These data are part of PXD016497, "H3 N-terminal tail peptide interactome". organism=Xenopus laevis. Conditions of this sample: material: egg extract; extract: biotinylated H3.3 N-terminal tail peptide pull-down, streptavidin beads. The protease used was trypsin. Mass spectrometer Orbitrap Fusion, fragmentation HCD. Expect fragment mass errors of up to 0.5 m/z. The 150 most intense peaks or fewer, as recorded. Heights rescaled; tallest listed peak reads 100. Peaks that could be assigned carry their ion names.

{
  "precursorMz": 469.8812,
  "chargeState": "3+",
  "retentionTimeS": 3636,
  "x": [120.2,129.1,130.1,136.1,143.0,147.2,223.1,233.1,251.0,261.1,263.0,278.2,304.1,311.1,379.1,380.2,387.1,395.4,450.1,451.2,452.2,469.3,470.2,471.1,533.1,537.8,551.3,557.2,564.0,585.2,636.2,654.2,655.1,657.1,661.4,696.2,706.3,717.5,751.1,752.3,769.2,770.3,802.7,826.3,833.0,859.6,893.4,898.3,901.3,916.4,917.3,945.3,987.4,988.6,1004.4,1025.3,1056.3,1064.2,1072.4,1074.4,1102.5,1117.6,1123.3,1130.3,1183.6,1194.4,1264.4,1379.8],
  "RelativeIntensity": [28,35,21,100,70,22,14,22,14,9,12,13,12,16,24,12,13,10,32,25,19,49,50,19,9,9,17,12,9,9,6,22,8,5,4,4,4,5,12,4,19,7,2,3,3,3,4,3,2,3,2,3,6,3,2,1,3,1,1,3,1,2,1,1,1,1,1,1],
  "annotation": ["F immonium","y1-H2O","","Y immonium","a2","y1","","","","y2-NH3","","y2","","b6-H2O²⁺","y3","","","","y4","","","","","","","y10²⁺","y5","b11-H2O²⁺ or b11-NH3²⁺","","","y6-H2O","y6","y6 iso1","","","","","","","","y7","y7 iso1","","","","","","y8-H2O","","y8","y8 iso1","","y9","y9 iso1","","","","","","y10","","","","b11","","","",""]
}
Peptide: GLYSAFDCTATMK (0.99)
Elemental formula: C61H94N14O20S2
Precursor error: +0.5 ppm
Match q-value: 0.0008
Observed mass: 1406.622 Da